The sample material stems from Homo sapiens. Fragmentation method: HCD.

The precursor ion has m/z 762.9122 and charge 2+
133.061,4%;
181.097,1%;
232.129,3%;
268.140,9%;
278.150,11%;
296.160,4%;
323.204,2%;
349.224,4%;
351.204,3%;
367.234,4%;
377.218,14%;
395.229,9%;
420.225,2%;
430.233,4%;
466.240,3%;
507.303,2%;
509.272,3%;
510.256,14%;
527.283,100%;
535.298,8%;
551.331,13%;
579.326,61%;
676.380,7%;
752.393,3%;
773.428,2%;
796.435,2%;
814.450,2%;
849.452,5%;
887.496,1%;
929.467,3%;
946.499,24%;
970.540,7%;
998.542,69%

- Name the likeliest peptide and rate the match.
  1. [Gln->pyro-Glu]-QRPTLPPPQPPTVN: firm, 99%

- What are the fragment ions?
  y1 133.061; y2 232.129; b2 268.140; int PPT-H2O 278.150; int PPT 296.160; int PPTV 395.229; int PPPQ 420.225; y4 430.233; b4 466.240; y5-H2O 509.272; y5-NH3 510.256; y5 527.283; a5 551.331; b5 579.326; b6 676.380; y7 752.393; b7 773.428; y8 849.452; y9-NH3 929.467; y9 946.499; b9 998.542

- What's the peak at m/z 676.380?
  The peak at m/z 676.380 comes from b6, that is, the first 6 residues (QRPTLP), charge 1+.

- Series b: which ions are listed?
  b2, b4, b5, b6, b7 and b9.

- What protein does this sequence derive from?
  Rho GTPase-activating protein 44 (ARHGAP44, Q17R89), residues 734 to 747.

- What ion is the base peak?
  The annotation at m/z 527.283 is y5, which stands for the last 5 residues (PPTVN), charge 1+.